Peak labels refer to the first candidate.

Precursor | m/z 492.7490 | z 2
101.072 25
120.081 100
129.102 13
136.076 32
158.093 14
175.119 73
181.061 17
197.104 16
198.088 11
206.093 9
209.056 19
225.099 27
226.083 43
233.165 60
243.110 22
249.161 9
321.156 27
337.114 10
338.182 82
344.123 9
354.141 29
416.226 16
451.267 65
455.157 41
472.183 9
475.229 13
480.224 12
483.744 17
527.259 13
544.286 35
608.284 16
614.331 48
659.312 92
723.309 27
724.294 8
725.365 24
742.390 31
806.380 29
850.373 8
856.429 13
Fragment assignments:
| m/z | ion |
|---|---|
| 338.18 | y2 |
| 175.12 | y1 |
| 451.27 | y3 |
| 614.33 | y4 |
| 226.08 | b2-NH3 |
| 136.08 | imm. Y |
| 742.39 | y5 |
| 354.14 | b3-NH3 |
| 225.10 | b2-H2O |
| 321.16 | y2-NH3 |
| 101.07 | a1 |
| 725.37 | y5-NH3 |
| 243.11 | b2 |
| 483.74 | prec-H2O++ |
| 158.09 | y1-NH3 |
| 856.43 | y6 |
Sequence: QNQYIYR, confident
Theoretical neutral mass: 983.4825 Da
Precursor error: +1.0 ppm
Protein match: Nuclear pore membrane glycoprotein 210-like (NUP210L, Q5VU65)
Protein positions: 714-720
Organism: Homo sapiens
Residues the ladder does not order: none

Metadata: The sample derives from Homo sapiens. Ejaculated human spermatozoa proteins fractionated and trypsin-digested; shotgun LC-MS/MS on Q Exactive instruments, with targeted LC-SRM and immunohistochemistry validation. The sample: material: ejaculated spermatozoa. The digestion used trypsin. The fragments were produced by HCD.